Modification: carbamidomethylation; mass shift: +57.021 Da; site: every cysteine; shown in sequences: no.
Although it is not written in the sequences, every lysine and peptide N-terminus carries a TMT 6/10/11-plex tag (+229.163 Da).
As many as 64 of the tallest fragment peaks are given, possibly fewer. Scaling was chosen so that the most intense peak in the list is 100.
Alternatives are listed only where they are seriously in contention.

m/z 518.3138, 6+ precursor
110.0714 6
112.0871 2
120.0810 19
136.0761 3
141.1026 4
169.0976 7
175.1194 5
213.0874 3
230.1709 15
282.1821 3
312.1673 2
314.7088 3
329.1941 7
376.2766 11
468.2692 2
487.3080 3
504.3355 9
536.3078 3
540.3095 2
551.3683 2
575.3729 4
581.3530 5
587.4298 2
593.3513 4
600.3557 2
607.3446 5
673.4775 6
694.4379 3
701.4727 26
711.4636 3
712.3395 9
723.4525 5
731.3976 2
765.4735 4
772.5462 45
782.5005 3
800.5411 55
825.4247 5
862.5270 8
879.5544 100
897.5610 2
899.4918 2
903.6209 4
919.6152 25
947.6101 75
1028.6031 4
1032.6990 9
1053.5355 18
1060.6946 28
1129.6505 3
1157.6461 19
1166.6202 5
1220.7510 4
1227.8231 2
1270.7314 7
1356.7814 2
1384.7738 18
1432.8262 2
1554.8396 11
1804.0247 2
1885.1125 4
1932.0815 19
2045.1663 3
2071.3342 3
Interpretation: KNVFIIGATNRPDIIDPAILRPGR
Chance of being right: 0.99
Modified residues: only the fixed ones
Error: +0.1 ppm
Backbone bonds with an ion: 14 of 23
Protein's organism: Homo sapiens
Neutral mass: 3103.839 Da
Stretches of unproven order: G7-A8, T9-R11, P12-D13, I14-D16, I19-R21, P22-G23
Explained peaks: 112.09 = imm(R-NH3), 120.08 = imm(F), 141.10 = internal PA-CO, 169.10 = internal PA, 175.12 = y1, 213.09 = internal PD, 230.17 = whole tag, 282.18 = internal PAI, 312.17 = y3-NH3, 329.19 = y3, 468.27 = y4-NH3, 551.37 = internal PAILR, 581.35 = y5-NH3, 587.43 = b1, 673.48 = a2, 694.44 = y6-NH3, 701.47 = b2, 711.46 = y6, 765.47 = y7-NH3, 772.55 = a3, 782.50 = y7, 800.54 = b3, 862.53 = y8-NH3, 879.55 = y8, 919.62 = a4, 947.61 = b4, 1032.70 = a5, 1060.69 = b5, 1220.75 = y11, 1432.83 = y13, 1804.02 = y16, 1885.11 = b13, 1932.08 = y18, 2045.17 = y19

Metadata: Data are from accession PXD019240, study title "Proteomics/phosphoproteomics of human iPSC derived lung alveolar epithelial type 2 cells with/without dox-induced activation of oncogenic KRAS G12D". The sample under study is from Homo sapiens. Proteins were subjected to digestion with trypsin. These spectra were measured on Q Exactive HF-X. The software merged each recognised isotope cluster into one peak at charge 1.